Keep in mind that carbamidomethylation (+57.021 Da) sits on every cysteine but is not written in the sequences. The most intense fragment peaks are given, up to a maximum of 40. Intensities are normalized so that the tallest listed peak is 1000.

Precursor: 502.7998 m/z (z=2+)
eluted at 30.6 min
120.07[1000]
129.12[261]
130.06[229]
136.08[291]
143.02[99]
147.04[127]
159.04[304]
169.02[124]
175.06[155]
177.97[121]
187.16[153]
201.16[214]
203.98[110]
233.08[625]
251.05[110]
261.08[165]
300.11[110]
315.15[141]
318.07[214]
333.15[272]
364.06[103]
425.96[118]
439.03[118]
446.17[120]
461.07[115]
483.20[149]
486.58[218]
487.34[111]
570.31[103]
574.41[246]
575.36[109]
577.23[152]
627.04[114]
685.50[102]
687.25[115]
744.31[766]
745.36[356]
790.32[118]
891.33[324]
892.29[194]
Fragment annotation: 147.04 -> y1 +K | 333.15 -> y2 +W | 461.07 -> y3 +Q | 574.41 -> y4 +L | 687.25 -> y5 +L | 744.31 -> y6 +G | 891.33 -> y7 +F | 446.17 -> y7(2+) | 261.08 -> b2 +LF | 318.07 -> b3 +G | 129.12 -> y1-H2O | 315.15 -> y2-H2O | 300.11 -> b3-H2O | 233.08 -> a2 | 120.07 -> imm. F | 159.04 -> imm. W | 575.36 -> y4 13C | 745.36 -> y6 13C | 892.29 -> y7 13C
Putative peptide: LFGLLQWK (very strong)
Modified residues: none | Molecular formula: C51H77N11O10 | Precursor mass error: -0.4 ppm | Matched intensity: 65% | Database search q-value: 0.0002 | Order taken from the database: none

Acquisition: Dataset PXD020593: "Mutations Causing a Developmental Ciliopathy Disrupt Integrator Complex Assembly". Organisms in this study: Drosophila melanogaster and Homo sapiens. Conditions of this sample: strain: S2. Protease: trypsin. Note that the instrument was Orbitrap Fusion. Fragment m/z values are accurate only to about 0.5.